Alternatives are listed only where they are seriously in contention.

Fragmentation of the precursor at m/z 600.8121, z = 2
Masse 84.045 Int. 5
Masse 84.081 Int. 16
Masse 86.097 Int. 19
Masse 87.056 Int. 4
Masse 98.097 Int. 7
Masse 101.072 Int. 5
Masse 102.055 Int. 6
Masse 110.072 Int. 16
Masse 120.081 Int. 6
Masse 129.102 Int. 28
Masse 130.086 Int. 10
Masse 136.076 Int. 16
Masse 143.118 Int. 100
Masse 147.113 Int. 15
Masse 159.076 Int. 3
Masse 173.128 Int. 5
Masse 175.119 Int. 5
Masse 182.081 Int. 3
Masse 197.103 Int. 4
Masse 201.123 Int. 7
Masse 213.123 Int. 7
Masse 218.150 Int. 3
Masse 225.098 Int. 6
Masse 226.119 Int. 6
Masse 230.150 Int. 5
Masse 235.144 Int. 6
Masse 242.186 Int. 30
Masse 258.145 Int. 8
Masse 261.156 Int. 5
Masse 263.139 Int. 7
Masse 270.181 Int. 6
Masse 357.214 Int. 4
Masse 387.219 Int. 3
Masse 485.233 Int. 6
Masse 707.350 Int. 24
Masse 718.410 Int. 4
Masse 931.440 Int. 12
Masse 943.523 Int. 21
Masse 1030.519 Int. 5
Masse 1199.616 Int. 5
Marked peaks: y1 +K 147.113, y2 +N 261.156, y5 +PYW 707.350, y7 +SH 931.440, y8 +V 1030.519, b2 +(+57.02)-IV 270.181, b3 +S 357.214, y1-H2O 129.102, y1-NH3 130.086, a1 143.118, a2 242.186, int SH-CO 197.103, int SH 225.098, immonium K-NH3 84.081, immonium L/I 86.097, immonium N 87.056, immonium H 110.072, immonium Y 136.076
Possible sequences:
1. (+57.02)-IVSHPYWNK	highly likely
Mods: carbamidomethylation on the N-terminus; Formula: C57H81N15O14; Theoretical neutral mass: 1199.6087 Da; Mass error: +0.8 ppm; Intensity explained: 71%; Measured neutral mass: 1199.610 Da; Order not shown by the fragments: P5-W7

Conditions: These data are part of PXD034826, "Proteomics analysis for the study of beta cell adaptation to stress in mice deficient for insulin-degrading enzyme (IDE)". The origin of the sample is Mus musculus. Recorded for this sample: strain: NOD; material: pancreatic islets. Proteins were cut into peptides with trypsin. The instrument in this experiment was timsTOF. The peak lists were processed by MaxQuant, which moves fragments of known charge to their 1+ m/z.